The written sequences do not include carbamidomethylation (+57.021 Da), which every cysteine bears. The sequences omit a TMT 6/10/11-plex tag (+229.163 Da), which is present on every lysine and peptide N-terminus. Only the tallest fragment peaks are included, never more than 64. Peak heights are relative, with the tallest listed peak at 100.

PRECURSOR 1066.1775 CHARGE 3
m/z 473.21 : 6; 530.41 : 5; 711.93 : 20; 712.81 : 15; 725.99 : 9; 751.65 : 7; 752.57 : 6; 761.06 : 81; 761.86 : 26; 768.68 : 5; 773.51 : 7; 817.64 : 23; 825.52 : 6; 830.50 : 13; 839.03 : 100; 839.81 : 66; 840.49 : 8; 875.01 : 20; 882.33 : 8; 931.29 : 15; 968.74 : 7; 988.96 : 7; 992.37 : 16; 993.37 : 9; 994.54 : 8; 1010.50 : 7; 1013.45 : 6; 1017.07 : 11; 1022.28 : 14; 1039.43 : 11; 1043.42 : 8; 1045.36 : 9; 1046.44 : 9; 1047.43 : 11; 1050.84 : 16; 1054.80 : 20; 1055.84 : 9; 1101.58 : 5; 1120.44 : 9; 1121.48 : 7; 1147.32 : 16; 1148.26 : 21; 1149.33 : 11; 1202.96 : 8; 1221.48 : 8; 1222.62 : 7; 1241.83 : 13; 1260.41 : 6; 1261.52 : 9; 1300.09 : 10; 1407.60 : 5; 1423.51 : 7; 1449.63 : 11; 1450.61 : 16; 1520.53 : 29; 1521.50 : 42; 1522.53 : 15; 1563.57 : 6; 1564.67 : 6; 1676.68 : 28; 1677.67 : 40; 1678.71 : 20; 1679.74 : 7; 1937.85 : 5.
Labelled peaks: {"y_2+": 473.21, "y_3+": 530.41, "y_11-H3PO4++": 711.93, "y_11++": 761.06, "y_12-H3PO4++": 768.68, "b_12-H2O++": 773.51, "y_12++": 817.64, "y_13-H3PO4++": 825.52, "b_13++": 839.03, "y_14++": 931.29, "b_15++": 968.74, "y_15++": 988.96, "b_7+": 992.37, "b_7+ 13C": 993.37, "y_16++": 1039.43, "y_7+": 1046.44, "b_8+": 1120.44, "b_8+ 13C": 1121.48, "y_8+": 1147.32, "b_9+": 1221.48, "b_9+ 13C": 1222.62, "b_20-H3PO4++": 1241.83, "y_9+": 1260.41, "y_10+": 1423.51, "b_11+": 1449.63, "y_11+": 1520.53, "b_12+": 1563.57, "b_12+ 13C": 1564.67, "b_13+": 1676.68}
Leading candidate: CELSSSVQTDINLPYLTM[Oxidation]DS[Phospho]SGPK, probability 0.50; else CELSSSVQTDINLPYLTM[Oxidation]DSS[Phospho]GPK, probability 0.45
The fragments leave the site open.

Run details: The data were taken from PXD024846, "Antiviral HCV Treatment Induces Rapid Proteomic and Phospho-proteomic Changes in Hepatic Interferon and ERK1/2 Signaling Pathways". The sample was prepared from Homo sapiens. Experimental condition: material: liver biopsy; clinical group: chronic hepatitis C virus infection; treatment: before and after direct-acting antiviral therapy mixed in TMT plex. The data come from Orbitrap Fusion. The fragment scans are low resolution (about ±0.5 m/z).